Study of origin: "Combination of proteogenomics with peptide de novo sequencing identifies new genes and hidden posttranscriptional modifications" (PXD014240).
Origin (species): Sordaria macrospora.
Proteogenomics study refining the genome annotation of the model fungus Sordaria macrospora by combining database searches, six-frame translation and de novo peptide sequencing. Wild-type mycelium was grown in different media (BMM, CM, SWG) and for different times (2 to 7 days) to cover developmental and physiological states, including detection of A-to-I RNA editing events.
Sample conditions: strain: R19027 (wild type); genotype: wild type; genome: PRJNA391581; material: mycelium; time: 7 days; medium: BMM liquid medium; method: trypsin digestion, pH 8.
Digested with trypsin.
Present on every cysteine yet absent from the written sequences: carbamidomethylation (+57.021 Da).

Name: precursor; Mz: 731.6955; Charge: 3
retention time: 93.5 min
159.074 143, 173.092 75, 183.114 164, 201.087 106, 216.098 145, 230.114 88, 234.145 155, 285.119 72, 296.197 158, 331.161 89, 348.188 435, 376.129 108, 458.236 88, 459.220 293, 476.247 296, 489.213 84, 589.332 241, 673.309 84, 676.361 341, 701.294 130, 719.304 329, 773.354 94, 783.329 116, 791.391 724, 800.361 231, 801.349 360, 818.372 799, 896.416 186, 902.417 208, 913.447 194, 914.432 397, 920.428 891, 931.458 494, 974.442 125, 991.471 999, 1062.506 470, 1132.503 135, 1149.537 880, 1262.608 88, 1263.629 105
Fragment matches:
- 234.145: y2 +SK
- 348.188: y3 +N
- 476.247: y4 +Q
- 589.332: y5 +L
- 676.361: y6 +S
- 791.391: y7 +D
- 920.428: y8 +E
- 991.471: y9 +A
- 1062.506: y10 +A
- 1149.537: y11 +S
- 216.098: b2 +TN
- 376.129: b3 +C
- 489.213: b4 +L
- 719.304: b6 +TE
- 818.372: b7 +V
- 931.458: b8 +L
- 331.161: y3-NH3
- 458.236: y4-H2O
- 459.220: y4-NH3
- 230.114: y4-NH3++
- 902.417: y8-H2O
- 974.442: y9-NH3
- 1132.503: y11-NH3
- 701.294: b6-H2O
- 800.361: b7-H2O
- 801.349: b7-NH3
- 913.447: b8-H2O
- 914.432: b8-NH3
- 173.092: int AE-CO
- 201.087: int AE
ID: TNCLTEVLISAAEDSLQNSK
Estimated confidence: near certain
Mods: only the fixed ones | Elemental formula: C90H153N25O36S | Calculated monoisotopic mass: 2192.0631 Da | Precursor error: +0.7 ppm | Cleavages seen: 16 of 19 | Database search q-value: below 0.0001 | From protein: amidase (SMACR_01628, A0A8S8ZWM5) | Taxon: Sordaria macrospora | Measured neutral mass: 2192.065 Da | Stretches of unproven order: T1-N2, T5-E6, S19-K20